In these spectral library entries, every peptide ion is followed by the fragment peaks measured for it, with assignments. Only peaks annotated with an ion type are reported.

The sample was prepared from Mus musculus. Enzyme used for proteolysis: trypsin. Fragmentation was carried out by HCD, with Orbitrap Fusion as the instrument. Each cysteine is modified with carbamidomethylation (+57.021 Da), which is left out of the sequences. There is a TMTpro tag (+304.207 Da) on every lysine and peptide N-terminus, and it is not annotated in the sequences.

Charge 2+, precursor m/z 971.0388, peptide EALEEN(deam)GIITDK
305.216;36[tag ion] 434.259;40[b1] 451.322;100[y1] 505.297;46[b2] 566.349;13[y2] 618.381;21[b3] 667.397;41[y3] 747.426;26[b4] 780.481;30[y4] 876.466;28[b5]
950.587;72[y6] 991.493;57[b6] 1048.516;14[b7] 1065.621;30[y7] 1161.594;24[b8]
Estimated confidence: 99%

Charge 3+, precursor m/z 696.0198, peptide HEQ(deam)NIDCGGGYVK
110.072;13[immonium H] 136.076;22[immonium Y] 221.641;13[b1++] 286.163;13[b2++] 305.216;10[tag ion] 350.685;36[b3++] 398.701;14[b4-H2O++] 407.706;100[b4++] 414.280;7[a1] 442.276;34[b1]
451.322;90[y1] 464.248;25[b5++] 512.757;7[b6-H2O++] 513.249;14[b6-NH3++] 521.762;32[b6++] 550.391;66[y2] 571.318;25[b2] 630.289;11[b8++] 658.798;7[b9++] 687.312;8[b10++]
700.361;15[b3] 713.455;13[y3] 770.472;15[y4] 814.404;31[b4] 827.498;14[y5] 884.520;25[y6] 1042.516;17[b6]
Estimated confidence: 98%